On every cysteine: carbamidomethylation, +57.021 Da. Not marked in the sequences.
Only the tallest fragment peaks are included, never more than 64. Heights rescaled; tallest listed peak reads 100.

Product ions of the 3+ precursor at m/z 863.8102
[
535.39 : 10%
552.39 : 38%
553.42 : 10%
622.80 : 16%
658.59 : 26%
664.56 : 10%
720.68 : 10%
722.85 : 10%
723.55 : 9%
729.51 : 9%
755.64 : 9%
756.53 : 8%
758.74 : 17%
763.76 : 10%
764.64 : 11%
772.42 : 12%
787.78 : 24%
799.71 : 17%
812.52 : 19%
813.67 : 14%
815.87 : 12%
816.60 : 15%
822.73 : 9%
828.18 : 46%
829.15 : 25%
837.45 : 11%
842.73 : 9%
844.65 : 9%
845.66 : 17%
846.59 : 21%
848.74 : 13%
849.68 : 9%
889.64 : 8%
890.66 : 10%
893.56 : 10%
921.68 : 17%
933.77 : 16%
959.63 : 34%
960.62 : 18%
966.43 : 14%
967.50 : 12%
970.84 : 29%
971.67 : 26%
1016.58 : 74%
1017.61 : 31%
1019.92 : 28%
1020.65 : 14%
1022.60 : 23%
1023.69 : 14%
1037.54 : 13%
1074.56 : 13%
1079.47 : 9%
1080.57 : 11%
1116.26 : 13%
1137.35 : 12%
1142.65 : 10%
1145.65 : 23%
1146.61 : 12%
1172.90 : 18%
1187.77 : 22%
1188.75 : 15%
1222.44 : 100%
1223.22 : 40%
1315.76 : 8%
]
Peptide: LGANPVPLQLAIGAEEGFT(-h2o)GVVDLVK (25%); alternatively LGANPVPLQLAIGAEEGFTGVVD(-h2o)LVK (15%)
These differ only in where the modification sits.
Precursor neutral mass: 2588.409 Da
Fragment matches (best match): y7 (729.51) | y8 (812.52) | y9 (959.63) | y10 (1016.58) | y11 (1145.65) | b6 (552.39) | b12 (1187.77) | b14 (1315.76) | b14(2+) (658.59) | b18(2+) (889.64) | b23(2+) (1116.26) | b24(2+) (1172.90) | b25(2+) (1222.44) | b6 13C (553.42) | y9 13C (960.62) | y10 13C (1017.61) | y11 13C (1146.61) | b12 13C (1188.75)

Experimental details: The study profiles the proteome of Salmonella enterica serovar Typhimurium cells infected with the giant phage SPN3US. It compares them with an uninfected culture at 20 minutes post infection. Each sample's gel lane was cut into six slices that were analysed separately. Proteolysis: trypsin. These spectra were measured on LTQ Orbitrap Velos. Fragments were measured at unit resolution, so match them within 0.5 m/z.